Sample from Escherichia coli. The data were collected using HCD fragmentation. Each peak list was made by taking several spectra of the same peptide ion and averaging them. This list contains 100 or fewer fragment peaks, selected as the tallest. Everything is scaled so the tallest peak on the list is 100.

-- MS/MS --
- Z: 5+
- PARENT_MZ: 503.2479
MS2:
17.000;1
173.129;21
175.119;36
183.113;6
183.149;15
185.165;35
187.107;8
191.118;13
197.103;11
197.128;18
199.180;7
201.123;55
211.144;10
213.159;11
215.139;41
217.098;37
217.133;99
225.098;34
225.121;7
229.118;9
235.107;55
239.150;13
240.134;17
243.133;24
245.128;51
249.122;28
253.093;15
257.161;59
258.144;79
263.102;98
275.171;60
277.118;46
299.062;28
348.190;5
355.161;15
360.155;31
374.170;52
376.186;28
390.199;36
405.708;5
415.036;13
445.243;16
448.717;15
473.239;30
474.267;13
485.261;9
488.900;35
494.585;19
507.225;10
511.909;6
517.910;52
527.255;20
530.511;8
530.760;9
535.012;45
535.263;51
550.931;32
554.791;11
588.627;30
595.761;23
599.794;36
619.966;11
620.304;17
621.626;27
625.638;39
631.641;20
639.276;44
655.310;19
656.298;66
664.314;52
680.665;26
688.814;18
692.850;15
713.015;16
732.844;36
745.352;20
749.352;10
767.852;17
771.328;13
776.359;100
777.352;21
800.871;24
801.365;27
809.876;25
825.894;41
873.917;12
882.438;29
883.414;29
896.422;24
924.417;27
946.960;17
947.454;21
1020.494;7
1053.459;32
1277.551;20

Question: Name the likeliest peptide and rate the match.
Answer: FDIPFELVSHEGLTRN(deam)EHDQK
Reliability: 0.99
Alternatives: none in contention

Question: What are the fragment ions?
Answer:
275.171	y2
390.199	y3
527.255	y4
656.298	y5
771.328	y6
599.794	y10^2
664.314	y11^2
732.844	y12^2
488.900	y12^3
776.359	y13^2
517.910	y13^3
825.894	y14^2
550.931	y14^3
882.438	y15^2
588.627	y15^3
946.960	y16^2
631.641	y16^3
1020.494	y17^2
680.665	y17^3
713.015	y18^3
263.102	b2
376.186	b3
473.239	b4
620.304	b5
749.352	b6
257.161	y2-H2O
258.144	y2-NH3
639.276	y5-NH3
655.310	y11-H2O^2
767.852	y13-NH3^2
873.917	y15-NH3^2
235.107	a2
348.190	a3
445.243	a4
183.149	int. IP-CO
185.165	int. LV-CO
187.107	int. VS
197.103	int. SH-CO
197.128	int. LT-H2O
201.123	int. DI-CO
211.144	int. IP
213.159	int. LV
215.139	int. LT
217.133	int. PF-CO
225.098	int. SH
225.121	int. EL-H2O
229.118	int. DI
243.133	int. EL
245.128	int. PF
249.122	int. FE-CO
253.093	int. HD
277.118	int. FE
374.170	int. PFE
947.454	y16^2 iso1

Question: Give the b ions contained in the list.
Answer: b2, b3, b4, b5 and b6.

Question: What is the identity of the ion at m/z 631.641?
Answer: It is y16^3 at m/z 631.641: the last 16 residues (ELVSHEGLTRNEHDQK), charge 3+.